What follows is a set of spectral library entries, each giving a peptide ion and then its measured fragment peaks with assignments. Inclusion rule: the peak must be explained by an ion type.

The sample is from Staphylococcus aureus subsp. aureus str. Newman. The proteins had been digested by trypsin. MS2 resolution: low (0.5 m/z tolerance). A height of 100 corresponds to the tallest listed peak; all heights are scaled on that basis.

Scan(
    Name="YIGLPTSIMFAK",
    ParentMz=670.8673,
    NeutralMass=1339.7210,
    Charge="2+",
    mz=np.array([249.14, 277.13, 334.11, 419.27, 447.27, 617.37, 714.40, 894.49, 1064.62]),
    abundance=np.array([9.2, 5.6, 13.9, 18.1, 13.5, 9.7, 3.4, 100.0, 28.3]),
    annotation=["a2", "b2", "b3", "a4", "b4", "a6", "b7-18", "y8", "y10"]
)
Estimated probability: 99%